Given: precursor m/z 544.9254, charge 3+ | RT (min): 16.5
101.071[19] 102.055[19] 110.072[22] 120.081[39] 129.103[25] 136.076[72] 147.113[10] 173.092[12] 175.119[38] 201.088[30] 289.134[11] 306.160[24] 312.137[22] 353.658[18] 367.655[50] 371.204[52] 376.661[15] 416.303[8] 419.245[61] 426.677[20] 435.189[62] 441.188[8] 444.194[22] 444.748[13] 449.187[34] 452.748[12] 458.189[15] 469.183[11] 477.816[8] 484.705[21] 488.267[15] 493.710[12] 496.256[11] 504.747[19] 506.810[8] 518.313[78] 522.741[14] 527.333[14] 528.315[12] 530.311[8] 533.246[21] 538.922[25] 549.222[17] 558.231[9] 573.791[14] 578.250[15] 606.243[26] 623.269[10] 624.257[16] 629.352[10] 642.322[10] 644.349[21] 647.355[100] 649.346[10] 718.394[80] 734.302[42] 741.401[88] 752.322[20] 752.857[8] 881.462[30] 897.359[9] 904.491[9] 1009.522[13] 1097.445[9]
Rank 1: EGYHHQYAEVIMR [99%]
PTMs: none
Calculated mass: 1631.7515 Da
Matched intensity: 63%
Source protein: Coenzyme F420 hydrogenase subunit alpha (fruA, Q6LXG9)
Location: 374-386
Protein's organism: Methanococcus maripaludis
Neutral mass: 1631.754 Da
Peptide ends: one end was not made by the enzyme
Peak labels:
175.119: y1
306.160: y2
419.245: y3
518.313: y4
647.355: y5
718.394: y6
881.462: y7
1009.522: y8
573.791: y9(2+)
642.322: y10(2+)
624.257: b5
752.322: b6
376.661: b6(2+)
458.189: b7(2+)
493.710: b8(2+)
558.231: b9(2+)
289.134: y2-NH3
629.352: y5-H2O
496.256: y8-H2O(2+)
469.183: b4-H2O
606.243: b5-H2O
734.302: b6-H2O
367.655: b6-H2O(2+)
897.359: b7-H2O
449.187: b7-H2O(2+)
484.705: b8-H2O(2+)
1097.445: b9-H2O
549.222: b9-H2O(2+)
102.055: a1
538.922: p-H2O(3+)
173.092: int AE-CO
201.088: int AE
101.071: Q immonium
110.072: H immonium
136.076: Y immonium

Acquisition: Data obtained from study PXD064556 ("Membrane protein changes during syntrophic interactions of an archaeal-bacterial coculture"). Organisms in this study: Nitratidesulfovibrio vulgaris str. Hildenborough and Methanococcus maripaludis S2. Sample details: treatment: monoculture; material: whole cells; medium: CCMA medium, anaerobic, 37 °C; time: stationary phase. Proteins were cut into peptides with trypsin. The measurements used Orbitrap Exploris 480 as the mass spectrometer and HCD for fragmentation.